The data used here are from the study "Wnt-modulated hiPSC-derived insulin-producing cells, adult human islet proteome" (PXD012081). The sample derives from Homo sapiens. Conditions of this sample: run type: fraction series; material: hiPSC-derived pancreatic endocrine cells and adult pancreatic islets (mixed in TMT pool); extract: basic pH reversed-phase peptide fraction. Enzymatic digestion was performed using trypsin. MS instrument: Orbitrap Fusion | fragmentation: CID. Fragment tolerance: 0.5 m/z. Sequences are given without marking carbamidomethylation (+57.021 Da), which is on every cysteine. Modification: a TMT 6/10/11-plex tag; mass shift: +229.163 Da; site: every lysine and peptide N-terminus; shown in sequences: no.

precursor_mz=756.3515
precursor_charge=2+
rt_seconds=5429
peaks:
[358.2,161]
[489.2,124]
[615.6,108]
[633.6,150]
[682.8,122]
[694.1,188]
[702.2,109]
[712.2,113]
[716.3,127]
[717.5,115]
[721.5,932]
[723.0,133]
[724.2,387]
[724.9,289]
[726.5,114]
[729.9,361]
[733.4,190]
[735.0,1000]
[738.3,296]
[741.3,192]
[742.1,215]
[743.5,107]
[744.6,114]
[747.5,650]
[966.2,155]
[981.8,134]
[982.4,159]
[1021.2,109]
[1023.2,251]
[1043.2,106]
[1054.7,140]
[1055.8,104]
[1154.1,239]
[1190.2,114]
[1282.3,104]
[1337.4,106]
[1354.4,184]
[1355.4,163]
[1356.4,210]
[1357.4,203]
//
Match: QMGSYSCFFR
Reliability: secure, 99%
Formula: C64[13C]4H99N16[15N]O18S2
Theoretical neutral mass: 1510.6900 Da
Precursor mass error: -1.0 ppm
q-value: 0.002
Order taken from the database: S4-Y5, S6-C7
Fragment annotation: 358.2 [b(1)+] | 489.2 [b(2)+] | 716.3 [y(5)+] | 747.5 [precursor-H2O++] | 966.2 [y(7)+] | 1023.2 [y(8)+] | 1043.2 [b(7)+] | 1154.1 [y(9)+] | 1337.4 [b(9)+]